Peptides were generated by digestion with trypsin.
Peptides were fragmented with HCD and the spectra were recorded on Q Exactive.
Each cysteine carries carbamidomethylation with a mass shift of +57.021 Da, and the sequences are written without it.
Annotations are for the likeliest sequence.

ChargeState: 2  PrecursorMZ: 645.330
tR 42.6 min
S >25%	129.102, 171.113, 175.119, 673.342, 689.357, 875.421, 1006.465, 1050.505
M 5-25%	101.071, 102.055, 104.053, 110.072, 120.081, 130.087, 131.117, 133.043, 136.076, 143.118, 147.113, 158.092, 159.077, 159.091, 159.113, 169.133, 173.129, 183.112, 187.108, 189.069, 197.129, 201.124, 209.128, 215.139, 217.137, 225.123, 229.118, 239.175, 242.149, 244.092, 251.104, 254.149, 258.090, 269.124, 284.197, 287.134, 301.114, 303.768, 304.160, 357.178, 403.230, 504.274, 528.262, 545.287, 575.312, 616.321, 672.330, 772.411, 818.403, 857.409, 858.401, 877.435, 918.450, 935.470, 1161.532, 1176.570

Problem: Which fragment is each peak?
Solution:
- y1 +R, 175.12
- y2 +E, 304.16
- y3 +V, 403.23
- y4 +T, 504.27
- y5 +A, 575.31
- y6 +N, 689.36
- y7 +E, 818.40
- y8 +G, 875.42
- y9 +M, 1006.47
- y11 +GL, 1176.57
- b2 +IG, 171.11
- b3 +L, 284.20
- y1-NH3, 158.09
- y2-NH3, 287.13
- y6-NH3, 672.33
- y8-H2O, 857.41
- y8-NH3, 858.40
- a2, 143.12
- int(TV-CO), 173.13
- int(TV-H2O), 183.11
- int(MG), 189.07
- int(TV), 201.12
- int(VE), 229.12
- int(EN), 244.09
- int(GEN), 301.11
- imm(E), 102.06
- imm(M), 104.05

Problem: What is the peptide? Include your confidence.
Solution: IGLMGENATVER
Confidence: 0.99

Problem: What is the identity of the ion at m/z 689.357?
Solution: The annotation at m/z 689.357 is y6, which stands for the last 6 residues (NATVER), charge 1+.

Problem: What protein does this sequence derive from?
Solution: Alanine--glyoxylate aminotransferase (Agxt, Q9W3Z3), residues 357 to 368.

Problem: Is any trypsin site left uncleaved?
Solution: No missed cleavages.

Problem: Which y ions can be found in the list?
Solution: y1, y2, y3, y4, y5, y6, y7, y8, y9 and y11.